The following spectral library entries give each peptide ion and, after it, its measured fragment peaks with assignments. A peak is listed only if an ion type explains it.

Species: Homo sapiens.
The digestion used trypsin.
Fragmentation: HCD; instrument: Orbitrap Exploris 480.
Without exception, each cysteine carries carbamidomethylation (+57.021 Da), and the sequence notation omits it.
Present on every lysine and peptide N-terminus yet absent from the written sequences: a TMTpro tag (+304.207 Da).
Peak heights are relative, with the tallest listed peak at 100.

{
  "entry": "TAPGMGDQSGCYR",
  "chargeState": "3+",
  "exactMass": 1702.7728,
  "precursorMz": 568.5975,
  "peak_list": [[136.076, 33, "Y immonium"], [145.061, 8, "internal-SG"], [155.081, 15, "internal-PG"], [158.092, 7, "y1-NH3"], [173.055, 9, "internal-GD"], [175.119, 24, "y1"], [305.091, 6, "internal-SGC"], [305.214, 10, "tag ion"], [321.156, 12, "y2-NH3"], [338.182, 14, "y2"], [376.661, 8, "y6-H2O 2+"], [406.262, 48, "b1"], [449.304, 11, "a2"], [458.170, 9, "internal-PGMGD"], [459.288, 11, "b2-H2O"], [477.299, 82, "b2"], [498.213, 7, "y3"], [555.234, 34, "y4"], [603.378, 8, "a4"], [631.373, 100, "b4"], [642.266, 54, "y5"], [753.297, 25, "y6-NH3"], [762.413, 7, "b5"], [770.324, 30, "y6"], [885.352, 6, "y7"], [942.373, 27, "y8"], [1130.435, 7, "y10"]]
}
Estimated probability: 0.99

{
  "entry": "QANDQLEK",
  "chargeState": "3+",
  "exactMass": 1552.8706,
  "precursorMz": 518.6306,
  "peak_list": [[186.087, 8, "internal-AN"], [230.077, 10, "internal-ND"], [244.093, 8, "internal-DQ"], [281.679, 7, "y2-H2O 2+"], [301.114, 6, "internal-AND"], [305.214, 35, "tag ion"], [405.278, 12, "a1"], [433.273, 100, "b1"], [451.320, 60, "y1"], [476.315, 5, "a2"], [487.283, 10, "b2-NH3"], [504.310, 42, "b2"], [562.352, 23, "y2-H2O"], [580.362, 63, "y2"], [618.353, 26, "b3"], [693.446, 20, "y3"], [716.354, 5, "b4-NH3"], [733.379, 34, "b4"], [833.444, 6, "a5"], [861.437, 19, "b5"]]
}
Estimated probability: 0.99

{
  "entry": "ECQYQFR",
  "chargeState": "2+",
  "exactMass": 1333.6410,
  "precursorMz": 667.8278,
  "peak_list": [[112.087, 17, "R-NH3 immonium"], [120.081, 28, "F immonium"], [136.076, 56, "Y immonium"], [158.092, 39, "y1-NH3"], [175.119, 100, "y1"], [305.161, 22, "y2-NH3"], [305.214, 15, "tag ion"], [322.187, 17, "y2"], [434.257, 33, "b1"], [450.245, 10, "y3"], [452.160, 21, "internal-CQY"], [594.287, 24, "b2"], [613.309, 18, "y4"], [694.351, 13, "a3"], [722.346, 53, "b3"], [741.367, 10, "y5"], [857.415, 12, "a4"], [885.413, 19, "b4"], [901.398, 50, "y6"], [1013.470, 11, "b5"]]
}
Estimated probability: 0.99

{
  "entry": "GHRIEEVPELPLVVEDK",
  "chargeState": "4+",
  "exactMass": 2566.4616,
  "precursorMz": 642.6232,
  "peak_list": [[110.071, 14, "H immonium"], [183.149, 15, "internal-LP-CO"], [201.123, 6, "internal-EV-CO"], [211.144, 17, "internal-LP"], [227.102, 6, "internal-PE"], [229.118, 4, "internal-EV"], [305.214, 8, "tag ion"], [310.212, 5, "internal-PLV"], [340.186, 4, "internal-PEL"], [451.320, 31, "y1"], [513.786, 9, "b6 2+"], [563.320, 26, "b7 2+"], [566.346, 34, "y2"], [611.846, 6, "b8 2+"], [676.368, 100, "b9 2+"], [695.389, 28, "y3"], [732.910, 79, "b10 2+"], [781.436, 16, "b11 2+"], [794.457, 15, "y4"], [837.978, 13, "b12 2+"], [1125.633, 7, "b7"], [1351.729, 9, "b9"], [1464.812, 5, "b10"]]
}
Estimated probability: 0.99